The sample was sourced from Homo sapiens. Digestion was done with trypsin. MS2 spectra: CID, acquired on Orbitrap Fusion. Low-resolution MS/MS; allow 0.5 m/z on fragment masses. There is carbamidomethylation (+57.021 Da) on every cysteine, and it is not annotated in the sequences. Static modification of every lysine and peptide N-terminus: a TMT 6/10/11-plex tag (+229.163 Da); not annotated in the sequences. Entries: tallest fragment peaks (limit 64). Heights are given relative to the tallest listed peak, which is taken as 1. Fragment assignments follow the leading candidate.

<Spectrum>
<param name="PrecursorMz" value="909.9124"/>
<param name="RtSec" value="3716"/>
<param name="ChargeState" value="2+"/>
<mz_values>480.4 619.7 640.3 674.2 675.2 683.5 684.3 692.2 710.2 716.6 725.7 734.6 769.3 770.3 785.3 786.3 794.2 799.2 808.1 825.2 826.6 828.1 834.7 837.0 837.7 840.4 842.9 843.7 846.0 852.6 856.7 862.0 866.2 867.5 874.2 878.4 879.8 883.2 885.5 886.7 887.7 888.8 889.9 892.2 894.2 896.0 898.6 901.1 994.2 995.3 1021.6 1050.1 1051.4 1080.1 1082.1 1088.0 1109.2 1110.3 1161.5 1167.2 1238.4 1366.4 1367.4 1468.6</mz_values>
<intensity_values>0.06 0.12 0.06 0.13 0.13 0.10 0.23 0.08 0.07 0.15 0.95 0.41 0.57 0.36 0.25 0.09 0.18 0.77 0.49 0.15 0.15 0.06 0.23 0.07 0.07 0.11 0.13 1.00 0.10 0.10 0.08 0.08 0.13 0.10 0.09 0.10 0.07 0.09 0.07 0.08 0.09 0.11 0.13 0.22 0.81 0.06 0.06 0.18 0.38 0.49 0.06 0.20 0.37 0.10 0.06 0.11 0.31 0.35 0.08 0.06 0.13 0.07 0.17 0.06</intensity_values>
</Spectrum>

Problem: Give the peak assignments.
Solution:
- b3, 640.3
- b11 2+, 683.5
- y7-H2O, 692.2
- y7, 710.2
- b4, 769.3
- b4 M+1, 770.3
- y8, 825.2
- b5, 866.2
- y9, 896.0
- b7, 994.2
- y11, 1050.1
- b8, 1109.2
- b11, 1366.4

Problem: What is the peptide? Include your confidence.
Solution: HLCEPGADGAETFAD [almost certain, 99%]

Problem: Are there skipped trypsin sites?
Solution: None present.